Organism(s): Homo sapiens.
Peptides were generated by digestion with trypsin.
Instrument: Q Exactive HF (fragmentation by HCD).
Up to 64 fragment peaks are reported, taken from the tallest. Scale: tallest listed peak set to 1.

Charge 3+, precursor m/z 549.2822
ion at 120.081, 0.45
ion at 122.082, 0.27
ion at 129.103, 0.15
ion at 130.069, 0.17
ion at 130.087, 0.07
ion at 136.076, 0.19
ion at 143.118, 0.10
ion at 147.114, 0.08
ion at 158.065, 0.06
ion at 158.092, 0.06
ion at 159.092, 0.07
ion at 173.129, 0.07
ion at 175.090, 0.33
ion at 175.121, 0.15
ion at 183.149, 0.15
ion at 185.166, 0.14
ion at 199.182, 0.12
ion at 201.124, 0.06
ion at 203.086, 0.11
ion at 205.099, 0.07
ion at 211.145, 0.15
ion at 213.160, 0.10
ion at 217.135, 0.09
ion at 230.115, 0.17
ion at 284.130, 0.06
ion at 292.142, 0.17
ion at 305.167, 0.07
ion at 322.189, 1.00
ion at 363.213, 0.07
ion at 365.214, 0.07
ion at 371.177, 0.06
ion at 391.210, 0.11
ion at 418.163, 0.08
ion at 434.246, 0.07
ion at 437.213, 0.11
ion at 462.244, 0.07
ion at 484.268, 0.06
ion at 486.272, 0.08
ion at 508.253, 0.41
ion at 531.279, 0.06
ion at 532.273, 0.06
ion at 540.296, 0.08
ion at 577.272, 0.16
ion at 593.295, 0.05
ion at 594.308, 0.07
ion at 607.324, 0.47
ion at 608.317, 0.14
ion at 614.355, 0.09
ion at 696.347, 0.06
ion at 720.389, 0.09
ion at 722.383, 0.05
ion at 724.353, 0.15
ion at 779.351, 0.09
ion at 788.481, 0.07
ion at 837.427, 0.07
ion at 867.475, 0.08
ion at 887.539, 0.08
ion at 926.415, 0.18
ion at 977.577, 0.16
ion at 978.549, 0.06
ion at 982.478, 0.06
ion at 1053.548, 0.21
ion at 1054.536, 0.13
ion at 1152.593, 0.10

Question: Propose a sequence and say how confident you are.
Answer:
  MAPGHVADFLVADFR (prob. 0.99)

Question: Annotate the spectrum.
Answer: 175.121 (y1) | 322.189 (y2) | 437.213 (y3) | 508.253 (y4) | 607.324 (y5) | 867.475 (y7) | 434.246 (y7++) | 1053.548 (y9) | 1152.593 (y10) | 722.383 (y13++) | 203.086 (b2) | 593.295 (b6) | 779.351 (b8) | 926.415 (b9) | 158.092 (y1-NH3) | 305.167 (y2-NH3) | 175.090 (a2) | 185.166 (LV-CO internal) | 213.160 (LV internal) | 292.142 (PGH internal) | 391.210 (PGHV internal) | 577.272 (PGHVAD internal) | 120.081 (immonium F)

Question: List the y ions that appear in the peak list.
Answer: y1, y2, y3, y4, y5, y7, y9, y10 and y13.

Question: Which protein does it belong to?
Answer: Ketohexokinase (KHK, P50053), residues 63 to 77.

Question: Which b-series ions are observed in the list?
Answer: b2, b6, b8 and b9.